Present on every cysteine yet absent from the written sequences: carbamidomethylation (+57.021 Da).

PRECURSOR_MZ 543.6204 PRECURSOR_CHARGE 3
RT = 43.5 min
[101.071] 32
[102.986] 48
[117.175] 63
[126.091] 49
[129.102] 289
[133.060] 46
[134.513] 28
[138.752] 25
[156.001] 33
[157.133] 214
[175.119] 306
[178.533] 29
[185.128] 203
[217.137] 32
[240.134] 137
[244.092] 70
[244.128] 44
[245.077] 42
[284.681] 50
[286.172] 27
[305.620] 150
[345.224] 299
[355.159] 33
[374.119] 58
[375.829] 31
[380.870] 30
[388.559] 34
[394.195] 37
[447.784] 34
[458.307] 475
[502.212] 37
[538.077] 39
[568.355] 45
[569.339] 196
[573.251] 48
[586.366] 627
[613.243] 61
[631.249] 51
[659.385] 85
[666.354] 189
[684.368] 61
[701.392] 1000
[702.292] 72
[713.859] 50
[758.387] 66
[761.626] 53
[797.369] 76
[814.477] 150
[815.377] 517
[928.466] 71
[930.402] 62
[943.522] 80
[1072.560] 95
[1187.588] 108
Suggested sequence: IAEKDEEIDQLK(ac)R
Match probability: 99%
Alternatives: none
Modifications: acetylation on K12
Formula: C69H117N19O26
Bond coverage: 11 of 12
Residues whose order the peaks leave open: E3-K4
Peak identities:
101.071  immonium Q
126.091  immonium K(ac)-NH3
157.133  a2
175.119  y1
185.128  b2
244.092  int(DQ)
244.128  int(KD)
245.077  int(DE)
286.172  a3
345.224  y2
374.119  int(DEE)
458.307  y3
502.212  int(EKDE)
568.355  y4-H2O
569.339  y4-NH3
586.366  y4
684.368  y5-NH3
701.392  y5
713.859  y11-H2O^2+
758.387  y12^2+
797.369  b7-H2O
814.477  y6
815.377  b7
928.466  b8
943.522  y7
1072.560  y8
1187.588  y9

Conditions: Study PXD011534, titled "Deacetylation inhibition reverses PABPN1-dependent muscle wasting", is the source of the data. The sample analysed here came from Mus musculus. Experimental condition: genotype: PABPN1 knockdown (shRNA); extract: acetyl-lysine peptide enrichment. Proteolytic enzyme: trypsin. What were the spectra measured on? Q Exactive.